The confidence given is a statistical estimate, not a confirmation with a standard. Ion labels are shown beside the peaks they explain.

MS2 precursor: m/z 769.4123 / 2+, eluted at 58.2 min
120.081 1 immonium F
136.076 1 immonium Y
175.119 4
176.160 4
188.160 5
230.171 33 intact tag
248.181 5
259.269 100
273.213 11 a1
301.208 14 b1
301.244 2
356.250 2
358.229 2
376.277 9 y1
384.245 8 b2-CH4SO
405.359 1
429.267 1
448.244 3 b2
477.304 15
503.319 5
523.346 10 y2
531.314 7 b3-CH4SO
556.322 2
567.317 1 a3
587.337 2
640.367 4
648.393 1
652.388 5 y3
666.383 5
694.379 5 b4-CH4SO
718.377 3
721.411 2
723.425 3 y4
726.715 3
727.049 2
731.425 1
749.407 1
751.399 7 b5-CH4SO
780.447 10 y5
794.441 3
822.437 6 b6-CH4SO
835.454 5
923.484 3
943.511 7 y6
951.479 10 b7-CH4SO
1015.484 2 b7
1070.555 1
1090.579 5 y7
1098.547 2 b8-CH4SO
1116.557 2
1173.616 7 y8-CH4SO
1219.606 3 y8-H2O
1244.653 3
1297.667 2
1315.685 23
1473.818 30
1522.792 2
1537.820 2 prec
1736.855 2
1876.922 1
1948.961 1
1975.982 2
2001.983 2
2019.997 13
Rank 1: (+229.16)-AM(+15.99)FYGAEFK(+229.16) - firm, 99%
PTMs: a TMT 6/10/11-plex tag on the N-terminus, oxidation on M2 and a TMT 6/10/11-plex tag on K9 | Share of listed intensity explained: 39% | Backbone bonds with an ion: 8 of 8 | Organism: Bacillus subtilis | Order taken from the database: none

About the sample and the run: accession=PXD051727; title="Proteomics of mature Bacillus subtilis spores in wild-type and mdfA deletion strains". Sample source (organism): Bacillus subtilis PY79. The study asks how metabolic differentiation during sporulation, which depends on the mdfA (yjbA) gene, affects the proteome of mature Bacillus subtilis spores. Wild-type and mdfA deletion spores were labelled with two TMT10plex tags (129C and 130N), combined, and split into eight high-pH reversed-phase fractions. Digest: trypsin. Instrument for these spectra: Orbitrap Fusion.